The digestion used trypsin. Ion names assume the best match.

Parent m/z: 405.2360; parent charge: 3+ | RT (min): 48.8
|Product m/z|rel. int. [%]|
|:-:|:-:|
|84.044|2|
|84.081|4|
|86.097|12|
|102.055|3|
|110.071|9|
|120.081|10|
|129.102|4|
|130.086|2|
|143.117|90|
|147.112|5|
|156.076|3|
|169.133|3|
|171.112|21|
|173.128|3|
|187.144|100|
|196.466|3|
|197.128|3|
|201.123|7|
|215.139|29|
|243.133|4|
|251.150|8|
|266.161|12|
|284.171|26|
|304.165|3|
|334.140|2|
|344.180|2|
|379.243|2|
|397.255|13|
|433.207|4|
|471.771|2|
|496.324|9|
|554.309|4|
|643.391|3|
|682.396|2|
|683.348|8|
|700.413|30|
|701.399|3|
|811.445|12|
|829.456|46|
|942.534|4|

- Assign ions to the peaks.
  147.112 is y1 +K; 284.171 is y2 +H; 397.255 is y3 +I; 496.324 is y4 +V; 643.391 is y5 +F; 700.413 is y6 +G; 829.456 is y7 +E; 942.534 is y8 +L; 471.771 is y8^2+; 171.112 is b2 +AV; 129.102 is y1-H2O; 130.086 is y1-NH3; 266.161 is y2-H2O; 379.243 is y3-H2O; 811.445 is y7-H2O; 143.117 is a2; 173.128 is int VT-CO; 187.144 is int TL-CO; 197.128 is int TL-H2O; 201.123 is int VT; 215.139 is int TL; 243.133 is int LE; 251.150 is int IH; 304.165 is int GFV; 334.140 is int EGF; 344.180 is int TLE; 433.207 is int EGFV; 84.044 is imm(E-H2O); 84.081 is imm(K-NH3); 86.097 is imm(L/I); 102.055 is imm(E); 110.071 is imm(H); 120.081 is imm(F)

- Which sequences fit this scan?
  AVTLEGFVIHK
Confidence: 0.99
Not ruled out: none found